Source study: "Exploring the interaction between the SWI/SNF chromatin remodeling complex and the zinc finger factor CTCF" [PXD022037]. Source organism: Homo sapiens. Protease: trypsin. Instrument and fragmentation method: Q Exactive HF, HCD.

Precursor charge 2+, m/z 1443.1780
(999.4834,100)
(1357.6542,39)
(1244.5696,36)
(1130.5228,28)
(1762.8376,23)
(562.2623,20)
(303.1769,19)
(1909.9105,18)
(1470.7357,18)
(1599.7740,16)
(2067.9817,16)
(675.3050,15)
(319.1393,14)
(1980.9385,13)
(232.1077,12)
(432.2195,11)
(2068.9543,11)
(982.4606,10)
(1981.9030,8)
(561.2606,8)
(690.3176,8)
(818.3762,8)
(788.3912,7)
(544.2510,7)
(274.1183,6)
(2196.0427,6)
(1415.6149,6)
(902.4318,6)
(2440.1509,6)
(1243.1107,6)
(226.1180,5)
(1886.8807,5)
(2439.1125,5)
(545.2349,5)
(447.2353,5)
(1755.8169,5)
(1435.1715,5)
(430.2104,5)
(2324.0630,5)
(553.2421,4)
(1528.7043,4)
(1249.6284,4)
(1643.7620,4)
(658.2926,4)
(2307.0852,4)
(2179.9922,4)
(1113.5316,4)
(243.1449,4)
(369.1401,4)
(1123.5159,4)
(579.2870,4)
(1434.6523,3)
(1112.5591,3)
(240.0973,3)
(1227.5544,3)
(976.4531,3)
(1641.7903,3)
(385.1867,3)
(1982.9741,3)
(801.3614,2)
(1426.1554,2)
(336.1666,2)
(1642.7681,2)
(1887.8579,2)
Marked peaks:
mz,ion
303.1769,y2 +QR
432.2195,y3 +E
561.2606,y4 +E
675.3050,y5 +N
788.3912,y6 +L
902.4318,y7 +N
999.4834,y8 +P
1130.5228,y9 +M
1244.5696,y10 +N
1357.6542,y11 +L
1470.7357,y12 +I
1599.7740,y13 +E
1762.8376,y14 +Y
1909.9105,y15 +F
1980.9385,y16 +A
2067.9817,y17 +S
2196.0427,y18 +Q
2439.1125,y20 +DQ
319.1393,b2 +[Carbamidomethyl]-FN
447.2353,b3 +K
562.2623,b4 +D
690.3176,b5 +Q
818.3762,b6 +Q
976.4531,b8 +SA
1123.5159,b9 +F
1415.6149,b11 +YE
1528.7043,b12 +I
1641.7903,b13 +L
1755.8169,b14 +N
1886.8807,b15 +M
982.4606,y8-NH3
430.2104,b3-NH3
544.2510,b4-H2O
545.2349,b4-NH3
801.3614,b6-NH3
2307.0852,b19-H2O
1434.6523,precursor-NH3 2+
243.1449,internal-NK
Proposed peptide: [Carbamidomethyl]-FNKDQQSAFYEILNMPNLNEEQR - moderate, 70%